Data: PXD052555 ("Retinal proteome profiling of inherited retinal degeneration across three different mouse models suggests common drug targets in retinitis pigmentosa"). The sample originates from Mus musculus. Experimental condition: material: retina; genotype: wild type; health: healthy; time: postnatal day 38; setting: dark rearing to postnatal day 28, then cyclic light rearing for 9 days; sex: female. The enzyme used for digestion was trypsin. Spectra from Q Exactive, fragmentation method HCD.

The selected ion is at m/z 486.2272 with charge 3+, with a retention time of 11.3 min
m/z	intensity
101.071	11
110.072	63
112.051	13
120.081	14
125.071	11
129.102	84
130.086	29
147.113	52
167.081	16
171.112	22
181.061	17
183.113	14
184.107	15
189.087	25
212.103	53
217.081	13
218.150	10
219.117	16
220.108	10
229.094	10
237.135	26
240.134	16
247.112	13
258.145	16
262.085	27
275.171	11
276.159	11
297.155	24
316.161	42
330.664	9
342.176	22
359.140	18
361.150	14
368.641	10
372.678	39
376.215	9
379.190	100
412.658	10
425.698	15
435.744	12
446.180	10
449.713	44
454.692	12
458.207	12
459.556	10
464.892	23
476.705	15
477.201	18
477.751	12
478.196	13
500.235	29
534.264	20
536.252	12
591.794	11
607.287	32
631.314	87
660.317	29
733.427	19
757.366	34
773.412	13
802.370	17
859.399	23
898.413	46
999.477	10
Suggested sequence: PNM(ox)VTPGHAC(cam)TQK, 99%
Calculated monoisotopic mass: 1455.6599 Da; Precursor mass error: -0.1 ppm; Matched intensity: 42%; Bonds covered: 10 of 12; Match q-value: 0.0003; Order not shown by the fragments: P1-N2, P6-G7
Interpreted peaks: Q immonium at 101.071 | H immonium at 110.072 | y1-H2O at 129.102 | y1-NH3 at 130.086 | y1 at 147.113 | a2 at 184.107 | b2 at 212.103 | y2-NH3 at 258.145 | y2 at 275.171 | b3 at 359.140 | y6^2 at 372.678 | y3 at 376.215 | b8^2 at 425.698 | y8^2 at 449.713 | b4 at 458.207 | precursor-CH4SO^3 at 464.892 | y9^2 at 500.235 | y4 at 536.252 | y5 at 607.287 | y8 at 898.413 | y9 at 999.477